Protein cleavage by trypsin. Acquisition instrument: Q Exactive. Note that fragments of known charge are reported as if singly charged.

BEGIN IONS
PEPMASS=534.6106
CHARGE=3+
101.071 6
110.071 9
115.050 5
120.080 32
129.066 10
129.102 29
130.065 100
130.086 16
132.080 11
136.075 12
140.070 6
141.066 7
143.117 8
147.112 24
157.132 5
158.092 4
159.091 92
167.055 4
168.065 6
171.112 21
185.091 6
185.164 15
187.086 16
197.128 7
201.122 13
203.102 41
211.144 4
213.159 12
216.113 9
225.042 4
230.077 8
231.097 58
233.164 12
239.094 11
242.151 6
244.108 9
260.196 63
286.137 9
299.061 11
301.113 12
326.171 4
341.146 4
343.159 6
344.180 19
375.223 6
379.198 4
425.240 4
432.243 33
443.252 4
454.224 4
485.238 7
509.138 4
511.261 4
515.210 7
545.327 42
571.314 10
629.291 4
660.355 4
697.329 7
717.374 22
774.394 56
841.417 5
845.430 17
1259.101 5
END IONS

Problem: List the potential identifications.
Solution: TELVAGWAGGDIGDLK
Estimated confidence: 0.99

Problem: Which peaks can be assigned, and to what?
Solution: {"Imm-W": 159.091, "y2": 260.196, "b2": 231.097, "y8": 774.394, "y5": 545.327, "a2": 203.102, "y4": 432.243, "y1-18": 129.102, "y1": 147.112, "y7": 717.374, "internal VA": 171.112, "b3": 344.180, "y9": 845.430, "y1-17": 130.086, "internal LV-28": 185.164, "internal AGGD": 301.113, "internal LV": 213.159, "internal AG": 129.066, "internal GDI": 286.137, "internal GW": 244.108, "internal GW-28": 216.113, "internal GGD": 230.077, "internal VA-28": 143.117, "internal GGDI": 343.159, "internal AG-28": 101.071, "y3": 375.223, "internal GG": 115.050, "y6": 660.355, "b4": 443.252, "b4-18": 425.240, "b3-18": 326.171}

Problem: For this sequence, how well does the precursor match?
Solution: Computed m/z 534.6105, giving +0.2 ppm error.

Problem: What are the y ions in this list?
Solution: y1, y2, y3, y4, y5, y6, y7, y8 and y9.

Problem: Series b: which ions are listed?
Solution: b2, b3 and b4.